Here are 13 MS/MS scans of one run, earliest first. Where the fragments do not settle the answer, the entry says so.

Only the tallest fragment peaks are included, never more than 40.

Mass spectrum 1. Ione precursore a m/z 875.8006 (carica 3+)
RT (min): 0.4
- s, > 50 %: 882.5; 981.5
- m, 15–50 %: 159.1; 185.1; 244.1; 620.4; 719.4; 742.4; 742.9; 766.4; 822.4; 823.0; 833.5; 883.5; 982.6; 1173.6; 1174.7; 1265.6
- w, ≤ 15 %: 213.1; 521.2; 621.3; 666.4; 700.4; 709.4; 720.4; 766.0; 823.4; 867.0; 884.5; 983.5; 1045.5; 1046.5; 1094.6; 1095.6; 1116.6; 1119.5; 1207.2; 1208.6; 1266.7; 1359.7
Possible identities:
1. LVEGILHAPDAGWGNLVYVVNYPK picked at isotope +1, highly likely, 90%
Molecular formula: C124H186N30O33 | Monoisotopic mass: 2623.3799 Da | Cleavages seen: 15 of 23 | Observed mass: 2624.380 Da (M+1 peak) | Order not shown by the fragments: L1-V2, E3-G4, I5-A8, P9-D10, N21-Y22, P23-K24
Peaks accounted for: 159.1 = imm. W; 185.1 = a2; 213.1 = b2; 244.1 = y2; 521.2 = y4; 620.4 = y5; 719.4 = y6; 720.4 = y6+i; 742.9 = y20^3; 766.4 = b15^2; 822.4 = b16^2; 833.5 = b8; 882.5 = y7; 883.5 = y7+i; 981.5 = y8; 982.6 = y8+i; 1045.5 = b10; 1094.6 = y9; 1095.6 = y9+i; 1116.6 = b11; 1173.6 = b12; 1174.7 = b12+i; 1208.6 = y10; 1265.6 = y11; 1266.7 = y11+i; 1359.7 = b13

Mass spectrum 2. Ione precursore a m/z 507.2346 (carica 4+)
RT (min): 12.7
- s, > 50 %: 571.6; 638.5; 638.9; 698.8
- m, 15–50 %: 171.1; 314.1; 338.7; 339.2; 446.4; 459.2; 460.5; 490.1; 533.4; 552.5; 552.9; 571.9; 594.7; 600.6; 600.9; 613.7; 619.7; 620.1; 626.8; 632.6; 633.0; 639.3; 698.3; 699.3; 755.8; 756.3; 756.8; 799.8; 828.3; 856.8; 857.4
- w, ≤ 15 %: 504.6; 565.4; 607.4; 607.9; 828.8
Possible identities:
1. LGGSGGSN(deam)GSSSGKTDSGGGSRR, about even, 40%
2. LGGSGGSNGSSSGKTDSGGGSR(cit)R, less likely, 10%
Positional isomers that this scan does not fully resolve.
Observed mass: 2024.909 Da
Peaks accounted for, assuming the first: 171.1 = b2; 338.7 = y7^2; 533.4 = y17^3; 552.5 = y18^3; 571.6 = y19^3; 600.6 = y20^3; 619.7 = y21^3; 626.8 = y13^2; 638.5 = y22^3; 698.8 = y15^2; 756.3 = y16^2; 799.8 = y17^2; 828.3 = y18^2; 856.8 = y19^2

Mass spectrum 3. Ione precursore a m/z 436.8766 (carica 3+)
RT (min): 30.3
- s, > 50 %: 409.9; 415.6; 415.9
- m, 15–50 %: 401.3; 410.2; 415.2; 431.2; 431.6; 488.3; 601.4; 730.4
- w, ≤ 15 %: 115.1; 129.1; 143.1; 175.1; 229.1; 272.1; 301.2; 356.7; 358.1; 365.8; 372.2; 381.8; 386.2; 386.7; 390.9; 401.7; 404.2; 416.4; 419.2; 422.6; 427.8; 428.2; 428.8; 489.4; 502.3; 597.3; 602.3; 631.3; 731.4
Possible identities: no confident match
Observed mass: 1307.608 Da

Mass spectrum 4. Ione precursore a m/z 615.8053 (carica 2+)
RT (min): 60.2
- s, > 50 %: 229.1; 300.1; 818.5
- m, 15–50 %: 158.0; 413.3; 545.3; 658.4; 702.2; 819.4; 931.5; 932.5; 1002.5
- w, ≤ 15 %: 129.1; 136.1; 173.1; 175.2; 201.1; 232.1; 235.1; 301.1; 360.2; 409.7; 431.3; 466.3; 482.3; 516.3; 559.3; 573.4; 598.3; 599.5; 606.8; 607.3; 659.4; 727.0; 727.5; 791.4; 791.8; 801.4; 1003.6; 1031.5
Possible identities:
1. (carb)-GGAALC(cam)LNAQGR, highly likely, 90%
Molecular formula: C48H83N19O17S | Monoisotopic mass: 1229.5935 Da | Error: +2.1 ppm | Cleavages seen: 10 of 11 | Observed mass: 1229.596 Da | Order not shown by the fragments: G1-G2
Peaks accounted for: 158.0 = b2; 175.2 = y1; 201.1 = a3; 229.1 = b3; 232.1 = y2; 300.1 = b4; 360.2 = y3; 409.7 = y7^2; 413.3 = b5; 431.3 = y4; 466.3 = y8^2; 545.3 = y5; 573.4 = b6; 606.8 = parent-H2O^2; 658.4 = y6; 659.4 = y6+i; 801.4 = y7-NH3; 818.5 = y7; 819.4 = y7+i; 931.5 = y8; 932.5 = y8+i; 1002.5 = y9; 1003.6 = y9+i

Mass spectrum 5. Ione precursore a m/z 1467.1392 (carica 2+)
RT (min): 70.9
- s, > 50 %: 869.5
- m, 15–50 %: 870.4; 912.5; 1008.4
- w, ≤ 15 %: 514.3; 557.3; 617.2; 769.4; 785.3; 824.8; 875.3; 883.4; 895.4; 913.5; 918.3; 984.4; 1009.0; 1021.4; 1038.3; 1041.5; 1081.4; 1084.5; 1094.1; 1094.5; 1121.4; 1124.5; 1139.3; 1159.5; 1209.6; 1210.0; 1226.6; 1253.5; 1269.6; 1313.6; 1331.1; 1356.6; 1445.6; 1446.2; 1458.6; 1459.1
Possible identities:
1. (carb)-NDQDTWDYTNPNLSGQGDPGSNPNKR, about even, 40%
Observed mass: 2932.264 Da
Peaks accounted for: 514.3 = y4; 617.2 = b5; 785.3 = b6-H2O; 869.5 = y8; 870.4 = y8+i; 918.3 = b7; 984.4 = y9; 1008.4 = y19^2; 1041.5 = y10; 1081.4 = b8; 1210.0 = y22^2; 1226.6 = y12; 1313.6 = y13; 1331.1 = y24^2

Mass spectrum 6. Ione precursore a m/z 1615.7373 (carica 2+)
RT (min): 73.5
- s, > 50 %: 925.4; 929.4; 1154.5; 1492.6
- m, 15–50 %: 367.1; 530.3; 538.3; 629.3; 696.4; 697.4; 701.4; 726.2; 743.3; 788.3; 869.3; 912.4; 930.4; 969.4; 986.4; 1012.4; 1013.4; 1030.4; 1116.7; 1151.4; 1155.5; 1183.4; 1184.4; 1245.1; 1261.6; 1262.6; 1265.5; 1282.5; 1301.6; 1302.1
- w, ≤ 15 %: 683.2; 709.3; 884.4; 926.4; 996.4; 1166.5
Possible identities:
1. (carb)-QTNNQNWGSQPIAQQPLQGGDHSGNYGYK, less likely, 35%
Observed mass: 3229.460 Da
Peaks accounted for: 367.1 = y3; 530.3 = y4; 629.3 = b5; 701.4 = y6; 726.2 = b6-NH3; 743.3 = b6; 788.3 = y7; 912.4 = b7-NH3; 925.4 = y8; 926.4 = y8+i; 929.4 = b7; 930.4 = b7+i; 969.4 = b8-NH3; 986.4 = b8; 1154.5 = y11; 1155.5 = y11+i; 1183.4 = b10-H2O; 1184.4 = b10-NH3; 1245.1 = y23^2; 1265.5 = y12-NH3; 1282.5 = y12; 1301.6 = y24^2; 1492.6 = y14

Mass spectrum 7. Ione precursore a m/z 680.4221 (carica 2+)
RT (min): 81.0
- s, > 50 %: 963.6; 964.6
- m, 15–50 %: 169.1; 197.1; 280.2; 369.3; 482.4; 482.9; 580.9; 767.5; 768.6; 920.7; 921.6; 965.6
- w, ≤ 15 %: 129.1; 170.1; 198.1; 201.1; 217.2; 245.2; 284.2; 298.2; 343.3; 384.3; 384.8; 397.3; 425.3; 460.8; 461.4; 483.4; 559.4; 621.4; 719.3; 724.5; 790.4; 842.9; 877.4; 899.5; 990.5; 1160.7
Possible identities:
1. LSPVPVPR(cit)AVPVK, about even, 40%
Observed mass: 1358.830 Da
Peaks accounted for: 129.1 = y1-H2O; 201.1 = b2; 280.2 = b3-H2O; 298.2 = b3; 343.3 = y3; 369.3 = a4; 384.3 = y7^2; 397.3 = b4; 425.3 = y4-NH3; 482.4 = y9^2; 767.5 = y7; 963.6 = y9

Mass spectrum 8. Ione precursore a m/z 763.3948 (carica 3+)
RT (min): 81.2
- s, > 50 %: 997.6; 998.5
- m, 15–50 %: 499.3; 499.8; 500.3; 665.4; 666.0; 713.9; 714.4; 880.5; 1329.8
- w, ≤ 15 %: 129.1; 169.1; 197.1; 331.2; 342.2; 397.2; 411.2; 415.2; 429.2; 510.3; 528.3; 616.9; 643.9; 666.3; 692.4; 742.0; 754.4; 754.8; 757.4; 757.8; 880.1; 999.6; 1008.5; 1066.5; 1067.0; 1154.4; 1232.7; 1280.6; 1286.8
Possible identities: none found
Observed mass: 2287.163 Da

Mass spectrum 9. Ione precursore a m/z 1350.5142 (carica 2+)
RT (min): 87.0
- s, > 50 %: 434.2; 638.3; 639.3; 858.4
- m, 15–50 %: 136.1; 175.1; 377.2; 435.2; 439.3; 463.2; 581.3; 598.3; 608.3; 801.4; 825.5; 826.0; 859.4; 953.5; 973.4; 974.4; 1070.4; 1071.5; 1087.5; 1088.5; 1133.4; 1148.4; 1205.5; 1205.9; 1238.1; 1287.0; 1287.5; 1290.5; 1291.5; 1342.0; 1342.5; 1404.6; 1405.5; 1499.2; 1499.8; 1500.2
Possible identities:
1. GAYGGGYGGYDDYNGYN(-nh3)DGYGFGSDR, about even, 40%
2. GAYGGGYGGYDDYN(-nh3)GYNDGYGFGSDR, less likely, 25%
Positional isomers that this scan does not fully resolve.
Observed mass: 2699.014 Da
Peaks accounted for, assuming the first: 136.1 = imm. Y; 175.1 = y1; 377.2 = y3; 434.2 = y4; 463.2 = b6; 581.3 = y5; 598.3 = a7; 608.3 = b7-H2O; 638.3 = y6; 801.4 = y7; 858.4 = y8; 859.4 = y8+i; 973.4 = y9; 974.4 = y9+i; 1070.4 = y10; 1071.5 = y10+i; 1133.4 = b12; 1148.4 = y21^2; 1287.0 = y24^2; 1290.5 = y12; 1291.5 = y12+i; 1404.6 = y13; 1405.5 = y13+i

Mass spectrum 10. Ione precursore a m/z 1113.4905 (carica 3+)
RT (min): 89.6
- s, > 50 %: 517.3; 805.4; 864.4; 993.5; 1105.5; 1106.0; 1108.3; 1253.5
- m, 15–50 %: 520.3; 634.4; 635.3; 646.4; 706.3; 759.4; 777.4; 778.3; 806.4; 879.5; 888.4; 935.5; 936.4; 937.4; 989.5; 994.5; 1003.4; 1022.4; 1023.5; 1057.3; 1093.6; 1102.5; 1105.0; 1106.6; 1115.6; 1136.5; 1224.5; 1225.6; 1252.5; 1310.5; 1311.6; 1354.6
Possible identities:
1. RGSDELFSTC(cam)VTNGPFIM(ox)SSNSASAAN(deam)GNDSK, highly likely, 85%
2. RGSDELFSTC(cam)VTNGPFIM(ox)SSNSASAANGN(deam)DSK, less likely, 5%
Positional isomers that this scan does not fully resolve.
Molecular formula: C135H212N40O55S2 | Monoisotopic mass: 3337.4463 Da | Error: +1.0 ppm | Cleavages seen: 13 of 31 | Observed mass: 3337.450 Da | Order not shown by the fragments: R1-F7, S8-C10, T12-N13, G14-M18, G28-K32
Peaks accounted for, assuming the first: 520.3 = y5; 635.3 = y6; 706.3 = y7; 777.4 = y8; 805.4 = b7; 864.4 = y9; 935.5 = y10; 936.4 = y19^2; 993.5 = b9 or y20^2; 1022.4 = y11; 1023.5 = y11+i; 1093.6 = y22^2; 1102.5 = b20^2; 1136.5 = y12; 1252.5 = b11; 1310.5 = y14; 1311.6 = y14+i

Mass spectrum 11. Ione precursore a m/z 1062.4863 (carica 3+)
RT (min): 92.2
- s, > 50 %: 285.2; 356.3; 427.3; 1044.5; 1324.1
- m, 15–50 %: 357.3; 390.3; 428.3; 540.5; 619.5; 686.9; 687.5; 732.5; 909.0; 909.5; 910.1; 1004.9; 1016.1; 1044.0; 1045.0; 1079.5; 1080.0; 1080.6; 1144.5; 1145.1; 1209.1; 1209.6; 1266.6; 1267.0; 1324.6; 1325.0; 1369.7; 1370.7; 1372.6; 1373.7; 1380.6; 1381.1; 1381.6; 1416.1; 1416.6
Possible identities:
1. (carb)-LQAALDDEEAGGRPAM(ox)EPGNGSLDLGGDSAGR, about even, 40%
Observed mass: 3184.437 Da
Peaks accounted for: 285.2 = b2; 356.3 = b3; 357.3 = b3+i; 390.3 = y4; 427.3 = b4; 428.3 = b4+i; 540.5 = b5; 619.5 = y7; 686.9 = y15^2; 732.5 = y8; 909.0 = y19^2; 1044.0 = y22^2; 1079.5 = y23^2; 1324.1 = y27^2; 1369.7 = b13; 1372.6 = y15; 1373.7 = y15+i; 1380.6 = y28^2; 1416.1 = y29^2

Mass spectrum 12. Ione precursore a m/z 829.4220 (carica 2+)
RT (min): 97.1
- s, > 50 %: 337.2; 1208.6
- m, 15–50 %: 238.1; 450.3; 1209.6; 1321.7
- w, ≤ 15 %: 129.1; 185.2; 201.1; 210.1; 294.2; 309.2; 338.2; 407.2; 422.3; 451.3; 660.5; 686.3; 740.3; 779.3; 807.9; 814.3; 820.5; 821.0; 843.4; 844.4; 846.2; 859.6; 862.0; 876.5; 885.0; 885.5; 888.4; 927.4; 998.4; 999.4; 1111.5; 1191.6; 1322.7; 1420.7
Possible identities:
1. (carb)-GHVLPLALQMYGC(cam)R, highly likely, 90%
Molecular formula: C72H116N22O19S2 | Monoisotopic mass: 1656.8229 Da | Error: +4.0 ppm | Cleavages seen: 9 of 13 | Observed mass: 1656.829 Da | Order not shown by the fragments: M10-R14
Peaks accounted for: 210.1 = a2; 238.1 = b2; 309.2 = a3; 337.2 = b3; 422.3 = a4; 450.3 = b4; 451.3 = b4+i; 660.5 = b6; 686.3 = y5; 779.3 = y13^2; 814.3 = y6; 820.5 = parent-H2O^2; 927.4 = y7; 998.4 = y8; 999.4 = y8+i; 1111.5 = y9; 1191.6 = y10-NH3; 1208.6 = y10; 1209.6 = y10+i; 1321.7 = y11; 1322.7 = y11+i; 1420.7 = y12

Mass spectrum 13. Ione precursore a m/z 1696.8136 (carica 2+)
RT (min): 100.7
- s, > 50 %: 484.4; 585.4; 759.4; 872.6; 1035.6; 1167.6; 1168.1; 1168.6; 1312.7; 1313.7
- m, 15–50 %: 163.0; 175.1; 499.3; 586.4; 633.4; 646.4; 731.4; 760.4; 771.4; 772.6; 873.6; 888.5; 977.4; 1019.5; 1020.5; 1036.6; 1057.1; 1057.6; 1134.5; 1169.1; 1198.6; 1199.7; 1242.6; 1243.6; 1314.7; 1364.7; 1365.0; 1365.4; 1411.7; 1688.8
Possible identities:
1. GKNQAFIEMN(deam)TEEAANTMVNYYTSVTPVLR, highly likely, 95%
Molecular formula: C147H230N38O50S2 | Monoisotopic mass: 3391.6064 Da | Error: +1.8 ppm | Cleavages seen: 16 of 29 | Observed mass: 3391.613 Da | Order not shown by the fragments: G1-A5, T11-E12, E13-M18, S24-V25, P27-L29
Peaks accounted for: 175.1 = y1; 484.4 = y4; 499.3 = b5; 585.4 = y5; 586.4 = y5+i; 646.4 = b6; 731.4 = a7; 759.4 = b7; 760.4 = b7+i; 771.4 = y7; 772.6 = y7+i; 872.6 = y8; 873.6 = y8+i; 888.5 = b8; 1019.5 = b9; 1035.6 = y9; 1036.6 = y9+i; 1134.5 = b10; 1198.6 = y10; 1199.7 = y10+i; 1312.7 = y11; 1313.7 = y11+i; 1364.7 = b12; 1365.4 = y24-H2O^2; 1411.7 = y12; 1688.8 = parent-NH3^2

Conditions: The sample was obtained from Homo sapiens. Proteolysis: trypsin. Data were collected with HCD fragmentation on Orbitrap Fusion Lumos. Fragment tolerance: 0.5 m/z.